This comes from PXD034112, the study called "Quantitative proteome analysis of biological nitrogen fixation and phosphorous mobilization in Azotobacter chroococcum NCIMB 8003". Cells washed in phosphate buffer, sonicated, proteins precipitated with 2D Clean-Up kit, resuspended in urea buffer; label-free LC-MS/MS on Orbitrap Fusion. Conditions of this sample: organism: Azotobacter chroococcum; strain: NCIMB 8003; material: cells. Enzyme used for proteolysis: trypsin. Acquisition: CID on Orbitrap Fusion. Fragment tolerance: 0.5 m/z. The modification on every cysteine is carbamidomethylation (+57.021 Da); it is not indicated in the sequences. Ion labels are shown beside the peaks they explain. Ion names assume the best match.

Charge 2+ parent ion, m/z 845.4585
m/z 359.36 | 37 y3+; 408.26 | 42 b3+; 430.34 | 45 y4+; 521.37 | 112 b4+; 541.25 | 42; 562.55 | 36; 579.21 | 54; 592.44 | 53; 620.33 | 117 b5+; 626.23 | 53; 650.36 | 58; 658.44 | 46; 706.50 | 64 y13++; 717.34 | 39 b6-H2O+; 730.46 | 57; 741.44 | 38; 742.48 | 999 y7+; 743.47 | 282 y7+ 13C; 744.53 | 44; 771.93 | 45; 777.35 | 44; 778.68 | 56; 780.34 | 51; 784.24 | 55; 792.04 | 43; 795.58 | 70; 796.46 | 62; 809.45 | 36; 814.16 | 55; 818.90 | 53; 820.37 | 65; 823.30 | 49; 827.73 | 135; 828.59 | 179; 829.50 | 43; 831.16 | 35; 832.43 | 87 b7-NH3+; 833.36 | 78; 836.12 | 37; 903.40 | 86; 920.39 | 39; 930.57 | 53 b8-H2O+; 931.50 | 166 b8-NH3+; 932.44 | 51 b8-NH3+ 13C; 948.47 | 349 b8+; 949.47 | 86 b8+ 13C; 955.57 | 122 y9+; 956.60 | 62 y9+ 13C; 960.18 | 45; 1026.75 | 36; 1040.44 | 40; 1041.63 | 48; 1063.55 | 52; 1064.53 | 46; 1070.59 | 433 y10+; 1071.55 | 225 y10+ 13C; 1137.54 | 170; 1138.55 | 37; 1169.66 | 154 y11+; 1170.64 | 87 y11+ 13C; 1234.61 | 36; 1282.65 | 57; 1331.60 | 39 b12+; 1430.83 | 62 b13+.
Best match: MFELVDNVPQSAVIK (high, 99%)
Modified residues: none; Mass error: +12.8 ppm; Intensity explained: 61%; Measured neutral mass: 1688.902 Da